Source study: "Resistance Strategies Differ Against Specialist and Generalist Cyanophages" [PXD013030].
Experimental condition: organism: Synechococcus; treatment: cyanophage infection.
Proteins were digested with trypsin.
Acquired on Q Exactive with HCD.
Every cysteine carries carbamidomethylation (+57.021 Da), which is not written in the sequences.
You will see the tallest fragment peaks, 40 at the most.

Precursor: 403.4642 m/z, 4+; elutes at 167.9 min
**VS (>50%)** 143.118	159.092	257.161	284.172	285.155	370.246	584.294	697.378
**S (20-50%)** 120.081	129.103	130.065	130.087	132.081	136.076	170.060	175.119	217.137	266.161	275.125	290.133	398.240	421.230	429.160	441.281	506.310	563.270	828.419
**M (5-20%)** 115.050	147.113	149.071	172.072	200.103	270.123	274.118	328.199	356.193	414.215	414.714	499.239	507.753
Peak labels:
mz,ion
115.050,b2
129.103,y1-H2O
130.087,y1-NH3
136.076,Imm-Y
147.113,y1
159.092,Imm-W
172.072,b3
200.103,internal-AQ
257.161,a4
266.161,y2-H2O
275.125,internal-HH
284.172,y2
285.155,b4
370.246,a5
398.240,b5
414.215,internal-LYH
414.714,y6²⁺
421.230,y3
499.239,y7-NH3²⁺
507.753,y7²⁺
563.270,y8-NH3²⁺
584.294,y4
697.378,y5
828.419,y6
Possible peptides:
* GGGILAQWMLYHHK	likely, 65%
* GGGIIAQWMLYHHK	long shot, 35%
Neutral mass: 1609.828 Da